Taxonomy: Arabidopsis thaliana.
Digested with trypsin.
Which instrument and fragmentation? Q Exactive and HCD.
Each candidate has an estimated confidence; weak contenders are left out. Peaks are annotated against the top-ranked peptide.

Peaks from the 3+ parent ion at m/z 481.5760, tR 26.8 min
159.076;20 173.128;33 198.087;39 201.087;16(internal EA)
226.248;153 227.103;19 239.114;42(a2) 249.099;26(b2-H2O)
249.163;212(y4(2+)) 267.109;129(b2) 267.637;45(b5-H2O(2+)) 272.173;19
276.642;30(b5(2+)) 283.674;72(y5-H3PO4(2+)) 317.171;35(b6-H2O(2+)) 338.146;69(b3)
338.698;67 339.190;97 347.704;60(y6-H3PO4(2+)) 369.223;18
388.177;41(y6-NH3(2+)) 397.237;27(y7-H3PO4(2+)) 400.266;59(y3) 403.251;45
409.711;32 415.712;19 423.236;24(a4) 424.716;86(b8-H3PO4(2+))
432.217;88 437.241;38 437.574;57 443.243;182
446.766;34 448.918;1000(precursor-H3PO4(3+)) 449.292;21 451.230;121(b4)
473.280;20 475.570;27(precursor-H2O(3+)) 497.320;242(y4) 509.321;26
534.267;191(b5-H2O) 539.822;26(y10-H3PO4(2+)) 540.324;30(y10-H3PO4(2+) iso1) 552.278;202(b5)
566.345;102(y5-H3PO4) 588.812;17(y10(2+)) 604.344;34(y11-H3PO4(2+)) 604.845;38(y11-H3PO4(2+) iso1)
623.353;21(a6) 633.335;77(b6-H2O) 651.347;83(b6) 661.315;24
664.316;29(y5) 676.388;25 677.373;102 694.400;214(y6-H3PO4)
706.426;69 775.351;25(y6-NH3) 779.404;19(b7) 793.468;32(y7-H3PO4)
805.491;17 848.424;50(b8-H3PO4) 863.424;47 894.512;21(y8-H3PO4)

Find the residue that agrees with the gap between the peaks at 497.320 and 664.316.
The peaks are 166.996 apart, matching serine (S) with phosphorylation with residue mass 166.998.

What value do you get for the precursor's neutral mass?
1441.706 Da, obtained as 3 × (m/z − 1.00728).

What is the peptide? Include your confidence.
1) HEAITVQS(ph)PPRK: 99%

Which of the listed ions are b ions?
b2, b3, b4, b5, b6 and b7.

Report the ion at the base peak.
m/z 448.918 is identified as precursor-H3PO4(3+), representing the whole peptide after loss of phosphoric acid.

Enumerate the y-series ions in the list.
y3, y4, y5 and y10.